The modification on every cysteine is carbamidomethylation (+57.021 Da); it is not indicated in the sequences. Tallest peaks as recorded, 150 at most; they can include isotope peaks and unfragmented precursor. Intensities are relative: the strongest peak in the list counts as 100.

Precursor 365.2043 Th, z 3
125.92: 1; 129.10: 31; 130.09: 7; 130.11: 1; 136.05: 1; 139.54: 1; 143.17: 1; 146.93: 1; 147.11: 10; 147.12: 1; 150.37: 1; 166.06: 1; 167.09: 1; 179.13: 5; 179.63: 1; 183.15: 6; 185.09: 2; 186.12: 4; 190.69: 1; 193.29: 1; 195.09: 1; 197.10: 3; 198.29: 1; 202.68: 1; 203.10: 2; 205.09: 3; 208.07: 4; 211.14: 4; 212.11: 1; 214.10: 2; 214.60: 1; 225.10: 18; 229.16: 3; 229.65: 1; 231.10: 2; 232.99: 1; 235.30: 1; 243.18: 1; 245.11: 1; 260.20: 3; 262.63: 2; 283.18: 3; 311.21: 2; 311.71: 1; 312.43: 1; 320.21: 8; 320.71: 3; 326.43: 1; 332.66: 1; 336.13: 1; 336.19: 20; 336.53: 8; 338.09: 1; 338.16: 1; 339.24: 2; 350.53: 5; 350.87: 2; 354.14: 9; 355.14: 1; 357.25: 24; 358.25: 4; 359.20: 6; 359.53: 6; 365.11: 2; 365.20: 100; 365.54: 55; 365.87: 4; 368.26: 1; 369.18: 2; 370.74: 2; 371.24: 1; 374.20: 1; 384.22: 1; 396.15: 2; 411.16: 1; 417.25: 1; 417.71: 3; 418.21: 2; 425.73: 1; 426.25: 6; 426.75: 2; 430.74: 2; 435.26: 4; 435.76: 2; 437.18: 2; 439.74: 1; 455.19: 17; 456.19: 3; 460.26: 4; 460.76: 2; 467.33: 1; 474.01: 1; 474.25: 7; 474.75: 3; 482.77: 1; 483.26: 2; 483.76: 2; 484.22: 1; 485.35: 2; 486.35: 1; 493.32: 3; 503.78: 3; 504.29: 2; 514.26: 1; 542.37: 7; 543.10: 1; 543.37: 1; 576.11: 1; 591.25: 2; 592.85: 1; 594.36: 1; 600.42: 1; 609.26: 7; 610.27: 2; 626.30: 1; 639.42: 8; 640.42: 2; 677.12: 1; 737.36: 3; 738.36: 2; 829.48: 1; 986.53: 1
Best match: SHETPGKPLK - confident, 99%
Modified residues: none
Calculated monoisotopic mass: 1092.5928 Da
Precursor error: -1.5 ppm
Bond coverage: 9 of 9
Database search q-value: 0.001
Protein's organism: Schizosaccharomyces pombe
Neutral mass: 1092.591 Da
Specificity: one end was not made by the enzyme
Stretches of unproven order: none
Labelled peaks: [(147.11, "y1"), (260.20, "y2"), (357.25, "y3"), (179.13, "y3++"), (485.35, "y4"), (243.18, "y4++"), (542.37, "y5"), (639.42, "y6"), (320.21, "y6++"), (370.74, "y7++"), (435.26, "y8++"), (503.78, "y9++"), (336.19, "y9+++"), (225.10, "b2"), (354.14, "b3"), (455.19, "b4"), (609.26, "b6"), (737.36, "b7"), (369.18, "b7++"), (417.71, "b8++"), (474.25, "b9++"), (129.10, "y1-H2O"), (130.09, "y1-NH3"), (426.25, "y8-H2O++"), (336.13, "b3-H2O"), (437.18, "b4-H2O"), (591.25, "b6-H2O"), (197.10, "a2"), (359.20, "precursor-H2O+++"), (359.53, "precursor-NH3+++"), (365.20, "precursor+++"), (183.15, "int(PL-CO)"), (186.12, "int(GK)"), (211.14, "int(PL)"), (231.10, "int(ET)"), (283.18, "int(PGK)"), (384.22, "int(TPGK)"), (493.32, "int(PGKPL)"), (130.11, "y1-H2O M+1"), (179.63, "y3++ M+1"), (320.71, "y6++ M+1"), (336.53, "y9+++ M+1"), (355.14, "b3 M+1"), (358.25, "y3 M+1"), (365.54, "precursor+++ M+1"), (365.87, "precursor+++ M+2"), (371.24, "y7++ M+1"), (418.21, "b8++ M+1"), (426.75, "y8-H2O++ M+1"), (435.76, "y8++ M+1"), (456.19, "b4 M+1"), (474.75, "b9++ M+1"), (543.37, "y5 M+1"), (610.27, "b6 M+1"), (738.36, "b7 M+1")]

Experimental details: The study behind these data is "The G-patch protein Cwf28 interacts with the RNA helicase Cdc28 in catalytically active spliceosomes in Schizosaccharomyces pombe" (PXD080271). In terms of species, the sample is from Schizosaccharomyces pombe. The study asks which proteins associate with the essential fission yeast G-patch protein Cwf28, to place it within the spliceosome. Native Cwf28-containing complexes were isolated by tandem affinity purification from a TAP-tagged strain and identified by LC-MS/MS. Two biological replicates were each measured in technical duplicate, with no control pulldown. Experimental condition: strain: h- cwf28-TAP::KanMX4; genotype: Cwf28 C-terminally TAP-tagged; material: tandem affinity purification eluate from cells; treatment: bait: Cwf28-TAP; medium: YE + 5S, 32 °C; extract: tandem affinity purification, tryptic digest. The peptides come from proteins digested with trypsin. Acquisition details: instrument LTQ Orbitrap Elite, fragmentation HCD.